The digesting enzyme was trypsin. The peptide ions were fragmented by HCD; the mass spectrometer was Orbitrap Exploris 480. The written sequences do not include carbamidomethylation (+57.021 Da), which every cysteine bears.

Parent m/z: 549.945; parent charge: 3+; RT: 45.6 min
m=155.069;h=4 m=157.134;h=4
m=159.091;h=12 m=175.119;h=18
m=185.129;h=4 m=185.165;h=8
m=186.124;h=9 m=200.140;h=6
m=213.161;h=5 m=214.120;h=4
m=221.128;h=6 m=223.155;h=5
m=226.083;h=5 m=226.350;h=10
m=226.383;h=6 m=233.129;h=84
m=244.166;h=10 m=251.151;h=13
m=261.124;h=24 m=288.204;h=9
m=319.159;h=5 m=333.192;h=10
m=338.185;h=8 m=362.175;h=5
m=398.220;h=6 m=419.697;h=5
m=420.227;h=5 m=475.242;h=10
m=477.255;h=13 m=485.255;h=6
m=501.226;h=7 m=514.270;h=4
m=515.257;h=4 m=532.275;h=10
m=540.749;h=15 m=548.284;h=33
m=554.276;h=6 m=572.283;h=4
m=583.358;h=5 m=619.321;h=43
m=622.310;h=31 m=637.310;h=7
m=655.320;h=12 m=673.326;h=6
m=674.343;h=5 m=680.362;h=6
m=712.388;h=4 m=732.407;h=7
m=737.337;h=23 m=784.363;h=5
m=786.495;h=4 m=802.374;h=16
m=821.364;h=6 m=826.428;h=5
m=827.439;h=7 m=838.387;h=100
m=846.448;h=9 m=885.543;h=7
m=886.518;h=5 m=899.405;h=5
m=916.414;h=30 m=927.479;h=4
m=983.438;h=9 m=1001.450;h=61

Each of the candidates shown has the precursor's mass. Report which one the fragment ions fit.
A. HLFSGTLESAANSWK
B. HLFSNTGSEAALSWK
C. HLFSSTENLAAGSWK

C, namely HLFSSTENLAAGSWK. Totals of matched b and y ions: 5 for A, 5 for B and 14 for C.

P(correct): 99%
Assignments: y2 (333.19), y3 (420.23), y5 (548.28), y6 (619.32), y7 (732.41), y8 (846.45), b2 (251.15), b3 (398.22), b4 (485.26), b5 (572.28), b6 (673.33), b7 (802.37), b8 (916.41), b9^2 (515.26), b5-H2O (554.28), b6-H2O (655.32), b7-H2O (784.36), a2 (223.16), W immonium (159.09)